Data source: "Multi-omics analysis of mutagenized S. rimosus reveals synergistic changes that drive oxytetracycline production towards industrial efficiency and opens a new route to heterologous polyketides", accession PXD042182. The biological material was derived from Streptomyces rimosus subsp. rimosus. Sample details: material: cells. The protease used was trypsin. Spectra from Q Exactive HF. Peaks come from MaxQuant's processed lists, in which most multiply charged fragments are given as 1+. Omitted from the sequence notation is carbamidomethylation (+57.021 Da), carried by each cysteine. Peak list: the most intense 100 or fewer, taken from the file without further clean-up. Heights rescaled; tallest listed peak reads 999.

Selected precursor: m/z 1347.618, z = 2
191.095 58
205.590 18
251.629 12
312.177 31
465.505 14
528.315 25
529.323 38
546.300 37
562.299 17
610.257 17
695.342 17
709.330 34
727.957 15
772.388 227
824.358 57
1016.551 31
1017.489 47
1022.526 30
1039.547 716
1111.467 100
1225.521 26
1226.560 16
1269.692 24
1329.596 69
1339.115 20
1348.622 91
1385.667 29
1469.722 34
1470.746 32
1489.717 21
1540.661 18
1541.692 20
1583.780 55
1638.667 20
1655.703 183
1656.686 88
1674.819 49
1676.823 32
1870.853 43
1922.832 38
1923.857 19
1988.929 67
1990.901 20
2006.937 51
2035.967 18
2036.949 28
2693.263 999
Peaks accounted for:
312.177,y2
772.388,y6
1039.547,y9
1469.722,y13
1583.780,y14
1870.853,y17
610.257,b7
709.330,b8
824.358,b9
1111.467,b12
1225.521,b13
1540.661,b16
1655.703,b17
1922.832,b20
1022.526,y9-NH3
1638.667,b17-NH3
1339.115,p-NH3^2
Possible peptides: {"DTAHGGAVDTADNPFADPGLPPHEHR": "probable, 90%"}
Mods: none
Molecular formula: C115H168N36O40
Matched intensity: 45%
Backbone bonds with an ion: 9 of 25
Protein match: Cytochrome bc1 complex Rieske iron-sulfur subunit (aioB, A0ABY3Z8I0)
Protein's organism: Streptomyces rimosus
Stretches of unproven order: D1-A7, T10-D12, P14-A16, P18-L20, P21-E24, H25-R26